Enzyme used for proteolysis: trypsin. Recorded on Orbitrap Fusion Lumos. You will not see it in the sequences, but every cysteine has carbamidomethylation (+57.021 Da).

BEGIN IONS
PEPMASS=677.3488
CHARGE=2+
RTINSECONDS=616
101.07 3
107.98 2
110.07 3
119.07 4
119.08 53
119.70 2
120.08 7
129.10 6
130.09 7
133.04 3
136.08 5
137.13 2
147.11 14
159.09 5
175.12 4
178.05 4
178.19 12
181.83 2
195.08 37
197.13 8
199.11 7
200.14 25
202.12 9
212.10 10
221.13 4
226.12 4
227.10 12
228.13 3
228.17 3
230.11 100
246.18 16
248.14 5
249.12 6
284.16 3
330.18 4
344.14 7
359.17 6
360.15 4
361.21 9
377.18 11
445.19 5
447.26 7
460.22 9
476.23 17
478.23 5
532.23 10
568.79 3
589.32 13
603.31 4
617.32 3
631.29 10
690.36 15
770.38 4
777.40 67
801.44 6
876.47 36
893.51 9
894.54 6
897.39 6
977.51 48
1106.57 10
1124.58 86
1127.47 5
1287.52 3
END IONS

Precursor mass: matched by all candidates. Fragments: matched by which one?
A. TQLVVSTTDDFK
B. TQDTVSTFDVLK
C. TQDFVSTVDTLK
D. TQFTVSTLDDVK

Final answer: D, TQFTVSTLDDVK.

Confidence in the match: confident, 99%
Assignments: y1+ = 147.11, y2+ = 246.18, y3+ = 361.21, y4+ = 476.23, y5+ = 589.32, y6+ = 690.36, y7+ = 777.40, y8+ = 876.47, y9+ = 977.51, y10+ = 1124.58, b2+ = 230.11, b3+ = 377.18, b4+ = 478.23, y1-H2O+ = 129.10, y1-NH3+ = 130.09, y2-H2O+ = 228.17, y10-H2O+ = 1106.57, b2-H2O+ = 212.10, b3-H2O+ = 359.17, b3-NH3+ = 360.15, b4-H2O+ = 460.22, a2+ = 202.12, int(FT-CO) = 221.13, int(FT) = 249.12, int(LDD) = 344.14, int(TLDD) = 445.19, imm Q = 101.07, imm F = 120.08